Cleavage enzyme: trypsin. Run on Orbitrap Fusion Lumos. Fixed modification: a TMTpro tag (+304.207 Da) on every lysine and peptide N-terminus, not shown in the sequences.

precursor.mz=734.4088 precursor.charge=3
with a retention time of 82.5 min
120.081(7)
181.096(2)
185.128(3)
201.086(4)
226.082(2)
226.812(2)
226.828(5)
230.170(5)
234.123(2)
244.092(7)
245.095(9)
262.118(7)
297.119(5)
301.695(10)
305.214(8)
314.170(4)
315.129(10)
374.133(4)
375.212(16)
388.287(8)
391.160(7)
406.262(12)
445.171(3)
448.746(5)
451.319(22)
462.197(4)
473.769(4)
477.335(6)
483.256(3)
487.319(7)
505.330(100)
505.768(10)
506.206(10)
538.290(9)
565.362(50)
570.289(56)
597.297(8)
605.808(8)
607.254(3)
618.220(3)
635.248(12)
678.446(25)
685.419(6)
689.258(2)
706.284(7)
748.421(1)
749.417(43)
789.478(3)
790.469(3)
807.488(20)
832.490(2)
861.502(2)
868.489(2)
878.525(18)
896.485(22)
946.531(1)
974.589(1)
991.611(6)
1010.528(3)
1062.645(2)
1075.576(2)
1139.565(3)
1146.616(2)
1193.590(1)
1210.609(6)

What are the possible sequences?
TVPM[Oxidation]FNEALAELNK
Confidence: 99%

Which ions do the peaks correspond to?
  120.081 F immonium
  185.128 int(AL)
  201.086 int(EA)
  226.082 int(NE-H2O)
  234.123 int(FN-CO)
  244.092 int(NE)
  245.095 int(PM[Oxidation])
  262.118 int(FN)
  297.119 int(NEA-H2O)
  305.214 tag ion
  314.170 int(EAL)
  315.129 int(NEA)
  391.160 int(FNE)
  406.262 b_1
  451.319 y_1
  462.197 int(FNEA)
  477.335 a_2
  487.319 b_2-H2O
  505.330 b_2
  506.206 int(PM[Oxidation]FN)
  565.362 y_2
  635.248 int(PM[Oxidation]FNE)
  678.446 y_3
  685.419 b_4-CH4SO
  706.284 int(PM[Oxidation]FNEA)
  749.417 b_4
  789.478 y_4-H2O
  790.469 y_4-NH3
  807.488 y_4
  832.490 b_5-CH4SO
  861.502 y_5-NH3
  868.489 a_5
  878.525 y_5
  896.485 b_5
  946.531 b_6-CH4SO
  974.589 y_6-NH3
  991.611 y_6
  1010.528 b_6
  1062.645 y_7
  1075.576 b_7-CH4SO
  1139.565 b_7
  1146.616 b_8-CH4SO
  1193.590 b_8-NH3
  1210.609 b_8

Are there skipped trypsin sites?
Count: 0.